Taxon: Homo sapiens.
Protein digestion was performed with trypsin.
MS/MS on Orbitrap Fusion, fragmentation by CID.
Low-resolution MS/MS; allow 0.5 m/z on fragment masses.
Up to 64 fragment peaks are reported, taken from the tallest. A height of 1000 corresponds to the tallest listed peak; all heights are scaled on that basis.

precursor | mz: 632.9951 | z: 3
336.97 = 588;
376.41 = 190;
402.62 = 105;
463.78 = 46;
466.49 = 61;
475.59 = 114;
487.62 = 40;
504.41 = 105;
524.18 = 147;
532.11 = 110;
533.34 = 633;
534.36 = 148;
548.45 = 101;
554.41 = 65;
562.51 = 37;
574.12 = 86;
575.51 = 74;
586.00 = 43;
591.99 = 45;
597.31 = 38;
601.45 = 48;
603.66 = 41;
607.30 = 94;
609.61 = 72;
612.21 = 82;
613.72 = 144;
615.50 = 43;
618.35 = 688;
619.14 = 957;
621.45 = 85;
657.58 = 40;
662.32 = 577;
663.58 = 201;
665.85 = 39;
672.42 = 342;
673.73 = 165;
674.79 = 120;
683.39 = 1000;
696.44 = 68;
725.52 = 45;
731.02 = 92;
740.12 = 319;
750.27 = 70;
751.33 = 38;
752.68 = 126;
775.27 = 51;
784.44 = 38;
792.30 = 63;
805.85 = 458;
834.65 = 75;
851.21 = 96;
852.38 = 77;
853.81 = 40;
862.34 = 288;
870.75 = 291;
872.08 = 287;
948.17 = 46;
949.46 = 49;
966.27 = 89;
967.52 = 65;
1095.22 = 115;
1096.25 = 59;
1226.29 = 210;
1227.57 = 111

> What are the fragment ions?
- y_4+, 532.11
- y_5+ +S, 619.14
- y_6+ +M, 750.27
- y_7+ +T, 851.21
- y_8+ +D, 966.27
- y_10++ +LR, 618.35
- b_3+ +[+229.1629]-TSD, 533.34
- b_4+ +E, 662.32
- b_5+ +L, 775.27
- b_7++ +RD, 524.18
- b_8++ +T, 574.12
- b_12++, 805.85
- b_13++ +I, 862.34
- b_11-H2O++, 731.02
- b_11++ or y_12++, 740.12
- b_3+ 13C, 534.36
- y_6+ 13C, 751.33

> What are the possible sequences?
[+229.1629]-TSDELRDTMSLMIR
Estimated confidence: high, 99%
Could also be: n/a